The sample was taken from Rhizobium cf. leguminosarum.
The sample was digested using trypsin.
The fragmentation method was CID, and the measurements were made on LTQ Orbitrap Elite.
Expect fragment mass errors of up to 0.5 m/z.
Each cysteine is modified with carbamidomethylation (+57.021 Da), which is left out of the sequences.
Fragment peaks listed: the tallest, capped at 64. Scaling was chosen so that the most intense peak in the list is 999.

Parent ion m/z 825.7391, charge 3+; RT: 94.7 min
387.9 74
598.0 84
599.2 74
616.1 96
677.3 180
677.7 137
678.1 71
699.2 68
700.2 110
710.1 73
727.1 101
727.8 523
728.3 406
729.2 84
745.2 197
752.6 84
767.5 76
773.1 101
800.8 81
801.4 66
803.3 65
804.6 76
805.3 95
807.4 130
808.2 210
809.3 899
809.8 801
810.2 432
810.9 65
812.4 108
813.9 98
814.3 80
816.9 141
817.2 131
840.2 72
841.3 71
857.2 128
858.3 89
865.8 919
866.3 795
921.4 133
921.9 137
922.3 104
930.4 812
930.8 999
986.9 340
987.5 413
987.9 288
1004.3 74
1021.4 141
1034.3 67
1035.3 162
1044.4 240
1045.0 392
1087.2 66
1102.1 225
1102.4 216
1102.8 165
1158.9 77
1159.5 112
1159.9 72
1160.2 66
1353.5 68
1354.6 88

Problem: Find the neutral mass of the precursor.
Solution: Computed: 2474.195 Da. Method: (m/z − 1.00728) × 3.

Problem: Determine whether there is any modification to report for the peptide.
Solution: No, none.

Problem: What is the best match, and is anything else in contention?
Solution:
1) ASNDDLELYTPEMLALSAVHSAK (confidence 99%)

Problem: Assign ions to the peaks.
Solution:
- y7, 699.2
- y8, 812.4
- y13, 1353.5
- y13²⁺, 677.3
- y14²⁺, 727.8
- y15²⁺, 809.3
- y16²⁺, 865.8
- y17²⁺, 930.8
- y18²⁺, 987.5
- y19²⁺, 1045.0
- y20²⁺, 1102.1
- y21²⁺, 1159.5
- b6, 616.1
- b7, 745.2
- b9, 1021.4
- y17-H2O²⁺, 921.4
- b9-NH3, 1004.3

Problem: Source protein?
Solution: NAD-glutamate dehydrogenase (GR257_29050, A0A7K3VNV8, Rhizobium leguminosarum), residues 37 to 59 (other genes whose proteins hold it: 17).

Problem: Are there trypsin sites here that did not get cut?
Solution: No site was missed.

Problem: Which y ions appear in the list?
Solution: y7, y8, y13, y14, y15, y16, y17, y18, y19, y20 and y21.

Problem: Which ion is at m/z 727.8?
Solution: It is y14²⁺ at m/z 727.8: the last 14 residues (TPEMLALSAVHSAK), charge 2+.